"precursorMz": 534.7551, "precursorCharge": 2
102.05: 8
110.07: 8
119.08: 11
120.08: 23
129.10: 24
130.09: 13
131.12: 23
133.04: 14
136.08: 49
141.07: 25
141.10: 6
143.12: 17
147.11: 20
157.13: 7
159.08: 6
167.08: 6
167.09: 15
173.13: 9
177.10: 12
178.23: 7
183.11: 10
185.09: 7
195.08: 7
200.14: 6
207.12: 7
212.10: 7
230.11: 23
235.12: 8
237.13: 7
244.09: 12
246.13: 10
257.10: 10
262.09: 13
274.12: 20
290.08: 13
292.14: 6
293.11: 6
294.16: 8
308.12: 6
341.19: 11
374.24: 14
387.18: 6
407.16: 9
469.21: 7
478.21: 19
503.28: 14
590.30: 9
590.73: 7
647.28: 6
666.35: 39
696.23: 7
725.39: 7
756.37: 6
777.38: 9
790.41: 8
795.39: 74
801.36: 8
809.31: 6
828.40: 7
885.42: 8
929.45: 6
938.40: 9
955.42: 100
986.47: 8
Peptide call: IC[Carbamidomethyl]EYENIK [0.99]
Formula: C46H73N11O16S | Precursor mass error: -0.1 ppm | Neutral mass: 1067.496 Da | Stretches of unproven order: none
Peak assignments: y7 at 955.42 | y6 at 795.39 | imm Y at 136.08 | y5 at 666.35 | y1-H2O at 129.10 | b2 at 274.12 | y1 at 147.11 | y7++ at 478.21 | y3 at 374.24 | imm C(cam) at 133.04 | y4 at 503.28 | internal-C[Carbamidomethyl]E-CO at 262.09 | internal-C[Carbamidomethyl]E at 290.08 | y1-NH3 at 130.09 | internal-EN at 244.09 | a2 at 246.13 | y6-H2O at 777.38 | internal-YEN at 407.16 | y7-NH3 at 938.40 | imm E at 102.05 | y7-H2O++ at 469.21 | internal-EY at 293.11 | b6 at 809.31

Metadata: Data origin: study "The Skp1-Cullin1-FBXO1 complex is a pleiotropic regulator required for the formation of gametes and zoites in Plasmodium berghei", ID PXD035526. Species: Plasmodium berghei anka. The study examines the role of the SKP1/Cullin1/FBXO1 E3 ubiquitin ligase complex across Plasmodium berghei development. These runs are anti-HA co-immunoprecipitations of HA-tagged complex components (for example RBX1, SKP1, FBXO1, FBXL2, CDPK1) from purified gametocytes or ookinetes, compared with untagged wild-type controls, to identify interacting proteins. Sample conditions: strain: ANKA; extract: anti-HA co-immunoprecipitation.